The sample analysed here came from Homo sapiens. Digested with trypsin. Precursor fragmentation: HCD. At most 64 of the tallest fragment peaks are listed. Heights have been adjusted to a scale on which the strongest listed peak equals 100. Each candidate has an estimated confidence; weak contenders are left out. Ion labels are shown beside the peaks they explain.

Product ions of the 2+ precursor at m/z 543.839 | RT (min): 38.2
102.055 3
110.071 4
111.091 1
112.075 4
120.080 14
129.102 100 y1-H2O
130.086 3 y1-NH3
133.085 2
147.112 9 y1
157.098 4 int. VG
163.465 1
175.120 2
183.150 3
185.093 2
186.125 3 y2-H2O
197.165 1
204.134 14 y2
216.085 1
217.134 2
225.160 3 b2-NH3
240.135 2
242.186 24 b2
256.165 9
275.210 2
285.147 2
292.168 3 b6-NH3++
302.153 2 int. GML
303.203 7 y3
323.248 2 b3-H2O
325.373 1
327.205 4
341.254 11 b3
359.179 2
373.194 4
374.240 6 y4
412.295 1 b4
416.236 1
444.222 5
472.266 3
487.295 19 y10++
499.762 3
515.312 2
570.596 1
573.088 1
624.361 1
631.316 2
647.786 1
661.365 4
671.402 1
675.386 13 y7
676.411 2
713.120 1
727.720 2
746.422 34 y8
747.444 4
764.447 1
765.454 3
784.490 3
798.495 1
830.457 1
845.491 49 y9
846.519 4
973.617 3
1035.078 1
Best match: LKVAGMLAVGK (prob. 99%)
Theoretical neutral mass: 1085.6631 Da
Matched intensity: 71%
Bond coverage: 8 of 10
Source protein: Protein-glutamine gamma-glutamyltransferase E (TGM3, Q08188)
Position in protein: 487-497
Species: Homo sapiens
Measured neutral mass: 1085.663 Da
Order not shown by the fragments: G5-L7